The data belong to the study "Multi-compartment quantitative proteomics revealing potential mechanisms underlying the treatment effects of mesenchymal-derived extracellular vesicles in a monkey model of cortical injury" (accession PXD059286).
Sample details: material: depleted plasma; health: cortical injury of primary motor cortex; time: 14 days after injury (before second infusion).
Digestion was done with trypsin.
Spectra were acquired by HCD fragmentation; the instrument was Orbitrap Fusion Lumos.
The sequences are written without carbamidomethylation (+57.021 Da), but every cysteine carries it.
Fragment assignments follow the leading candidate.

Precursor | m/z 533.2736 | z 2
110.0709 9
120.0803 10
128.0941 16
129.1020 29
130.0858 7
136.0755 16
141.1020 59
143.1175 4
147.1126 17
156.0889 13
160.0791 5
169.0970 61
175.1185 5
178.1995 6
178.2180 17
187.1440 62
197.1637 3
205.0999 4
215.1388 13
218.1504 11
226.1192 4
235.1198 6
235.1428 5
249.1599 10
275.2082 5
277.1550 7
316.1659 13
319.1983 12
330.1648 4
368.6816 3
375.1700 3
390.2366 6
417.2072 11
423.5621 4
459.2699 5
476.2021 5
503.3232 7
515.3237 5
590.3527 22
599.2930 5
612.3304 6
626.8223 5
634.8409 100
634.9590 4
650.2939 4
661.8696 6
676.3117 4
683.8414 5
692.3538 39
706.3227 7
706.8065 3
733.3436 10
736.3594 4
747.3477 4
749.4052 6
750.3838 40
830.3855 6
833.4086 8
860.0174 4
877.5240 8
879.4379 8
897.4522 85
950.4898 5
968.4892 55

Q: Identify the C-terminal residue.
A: K (lysine).

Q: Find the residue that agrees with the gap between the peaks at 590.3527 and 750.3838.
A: The residue matching the gap of 160.0311 is cysteine (C) with carbamidomethylation, residue mass 160.0306.

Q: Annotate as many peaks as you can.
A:
147.1126 → y1
218.1504 → y2
319.1983 → y3
390.2366 → y4
503.3232 → y5
590.3527 → y6
750.3838 → y7
897.4522 → y8
968.4892 → y9
169.0970 → b2
316.1659 → b3
476.2021 → b4
676.3117 → b6
747.3477 → b7
129.1020 → y1-H2O
130.0858 → y1-NH3
879.4379 → y8-H2O
950.4898 → y9-H2O
830.3855 → b8-H2O
141.1020 → a2
120.0803 → immonium F

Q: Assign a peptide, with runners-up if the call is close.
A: PAFCSLATAK
ID confidence: almost certain, 99%
Also possible: none found

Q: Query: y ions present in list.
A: y1, y2, y3, y4, y5, y6, y7, y8 and y9.

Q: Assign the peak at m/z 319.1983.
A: The peak at m/z 319.1983 belongs to y3, i.e. the last 3 residues (TAK), charge 1+.